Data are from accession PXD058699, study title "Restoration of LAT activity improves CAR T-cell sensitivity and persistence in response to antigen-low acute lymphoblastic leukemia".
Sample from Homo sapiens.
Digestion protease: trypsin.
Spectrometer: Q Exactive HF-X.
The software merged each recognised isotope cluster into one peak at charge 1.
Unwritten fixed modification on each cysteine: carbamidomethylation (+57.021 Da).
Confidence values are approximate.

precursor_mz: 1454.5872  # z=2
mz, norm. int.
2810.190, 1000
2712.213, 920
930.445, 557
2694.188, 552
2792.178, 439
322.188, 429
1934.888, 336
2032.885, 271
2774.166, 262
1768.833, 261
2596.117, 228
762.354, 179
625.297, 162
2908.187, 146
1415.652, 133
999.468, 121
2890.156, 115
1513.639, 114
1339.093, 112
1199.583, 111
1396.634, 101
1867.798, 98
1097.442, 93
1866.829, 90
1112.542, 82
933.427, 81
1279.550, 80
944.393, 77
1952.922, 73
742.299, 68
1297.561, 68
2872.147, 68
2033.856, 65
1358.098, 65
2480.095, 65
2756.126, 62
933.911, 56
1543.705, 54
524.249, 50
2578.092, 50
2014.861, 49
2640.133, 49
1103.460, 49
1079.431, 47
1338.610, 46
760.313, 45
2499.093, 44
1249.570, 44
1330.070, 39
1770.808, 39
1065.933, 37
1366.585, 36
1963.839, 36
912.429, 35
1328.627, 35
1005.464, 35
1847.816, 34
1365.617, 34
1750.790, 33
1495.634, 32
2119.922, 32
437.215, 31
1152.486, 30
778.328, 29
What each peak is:
y8: 930.45
y2: 322.19
y18-98: 2032.89
y16-98: 1768.83
y24-98: 2596.12
y6: 762.35
y5: 625.30
precursor: 2908.19
y13-98: 1415.65
y9-98: 999.47
y13: 1513.64
y11-98: 1199.58
y9: 1097.44
y10-98: 1112.54
y11-18: 1279.55
b10-98: 944.39
y11: 1297.56
y16^2: 933.91
y14-98: 1543.71
y4: 524.25
y9-18: 1079.43
b8-18: 760.31
y18^2: 1065.93
y8-18: 912.43
y12-98: 1328.63
y13-18: 1495.63
y19-98: 2119.92
y3: 437.22
b8: 778.33
Proposed sequence: VDSSTNSSPS(ph)PQQSESLS(ph)PAHTSDFR [high, 98%]
PTMs: phosphorylation on S10 and phosphorylation on S18 | Calculated mass: 2907.1597 Da | Share of listed intensity explained: 41% | Protein: B-cell CLL/lymphoma 7 protein family member B (BCL7B, Q9BQE9) | Organism: Homo sapiens | Order not fixed by the main ion series: V1-S8, P9-S10, P11-Q13, S14-E15, S16-L17, P19-A20, F25-R26